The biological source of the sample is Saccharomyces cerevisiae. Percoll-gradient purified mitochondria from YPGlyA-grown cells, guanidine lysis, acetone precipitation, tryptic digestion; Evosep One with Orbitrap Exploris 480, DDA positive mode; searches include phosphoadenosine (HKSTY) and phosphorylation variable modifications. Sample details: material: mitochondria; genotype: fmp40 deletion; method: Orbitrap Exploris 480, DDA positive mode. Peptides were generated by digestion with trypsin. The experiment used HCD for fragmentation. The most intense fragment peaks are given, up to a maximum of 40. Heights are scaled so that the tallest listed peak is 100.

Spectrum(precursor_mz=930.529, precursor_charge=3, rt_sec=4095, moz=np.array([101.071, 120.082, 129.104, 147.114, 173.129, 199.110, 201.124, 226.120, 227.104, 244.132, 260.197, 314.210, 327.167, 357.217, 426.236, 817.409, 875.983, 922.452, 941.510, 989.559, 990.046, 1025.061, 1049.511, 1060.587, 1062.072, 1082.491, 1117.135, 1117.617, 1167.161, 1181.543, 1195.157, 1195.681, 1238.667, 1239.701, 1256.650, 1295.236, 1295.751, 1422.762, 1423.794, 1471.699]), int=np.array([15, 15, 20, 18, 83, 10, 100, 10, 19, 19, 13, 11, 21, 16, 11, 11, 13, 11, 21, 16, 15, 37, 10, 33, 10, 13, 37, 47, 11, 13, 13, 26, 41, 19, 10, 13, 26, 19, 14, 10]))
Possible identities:
1) TVISGVLAANLNLTPERVPNNDLQLK, probability 90%
Calculated monoisotopic mass: 2788.5447 Da
Protein match: Ribosome-recycling factor, mitochondrial (RRF1, P38771)
Protein positions: 120-145
Residues the ladder does not order: T1-V2, G5-V6, N10-L11, N12-T14, P15-V18, P19-Q24
Interpreted peaks: immonium Q (101.071), y1-H2O+ (129.104), y1+ (147.114), a2+ (173.129), internal TP (199.110), b2+ (201.124), internal SGV-H2O (226.120), internal PE (227.104), internal SGV (244.132), y2+ (260.197), b3+ (314.210), internal VISG (357.217), internal NLTP (426.236), y15++ (875.983), y8+ (941.510), y17++ (989.559), y18++ (1025.061), y19++ (1060.587), y20++ (1117.135), y22++ (1195.157), y23++ (1238.667), y24++ (1295.236), y12+ (1422.762)